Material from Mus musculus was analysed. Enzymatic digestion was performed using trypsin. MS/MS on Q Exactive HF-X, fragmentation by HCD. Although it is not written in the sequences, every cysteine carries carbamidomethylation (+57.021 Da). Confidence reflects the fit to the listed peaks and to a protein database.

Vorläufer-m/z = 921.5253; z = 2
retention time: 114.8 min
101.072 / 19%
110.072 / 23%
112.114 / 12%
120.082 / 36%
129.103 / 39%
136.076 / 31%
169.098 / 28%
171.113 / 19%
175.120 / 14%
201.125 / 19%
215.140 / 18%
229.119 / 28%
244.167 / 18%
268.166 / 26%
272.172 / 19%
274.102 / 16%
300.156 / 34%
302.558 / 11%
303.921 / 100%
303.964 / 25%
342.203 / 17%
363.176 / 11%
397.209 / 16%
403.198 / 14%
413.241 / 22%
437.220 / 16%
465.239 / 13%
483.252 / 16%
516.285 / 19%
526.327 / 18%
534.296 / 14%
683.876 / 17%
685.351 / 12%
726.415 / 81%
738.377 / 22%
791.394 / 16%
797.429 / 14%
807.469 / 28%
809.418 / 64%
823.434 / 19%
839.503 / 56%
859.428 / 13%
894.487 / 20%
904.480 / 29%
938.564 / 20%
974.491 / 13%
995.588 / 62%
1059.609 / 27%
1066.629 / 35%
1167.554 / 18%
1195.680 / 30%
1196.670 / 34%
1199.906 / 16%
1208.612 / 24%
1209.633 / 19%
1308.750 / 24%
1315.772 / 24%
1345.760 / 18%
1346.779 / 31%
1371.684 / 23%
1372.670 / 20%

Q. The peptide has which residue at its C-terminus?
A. K, that is, lysine.

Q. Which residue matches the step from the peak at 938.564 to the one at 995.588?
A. For a gap of 57.024, the match is glycine (G), with residue mass 57.021.

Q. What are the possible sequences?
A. GLISYLEAGVLPSALNPK
Confidence: very strong, 99%
Close rivals: none close

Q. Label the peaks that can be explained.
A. 726.415: y7; 995.588: y10; 839.503: y8; 129.103: y1-H2O; 1066.629: y11; 136.076: imm Y; 1195.680: y12; 904.480: b9; 1308.750: y13; 938.564: y9; 171.113: b2; 516.285: b5-H2O; 244.167: y2; 534.296: b5

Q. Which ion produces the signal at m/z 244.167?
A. At m/z 244.167 the ion is y2, which denotes the last 2 residues (PK), charge 1+.

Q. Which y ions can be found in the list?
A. y2, y7, y8, y9, y10, y11, y12 and y13.

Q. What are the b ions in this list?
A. b2, b5 and b9.

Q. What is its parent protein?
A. Mitochondrial dynamics protein MID51 (Mief1, Q8BGV8), residues 414 to 431.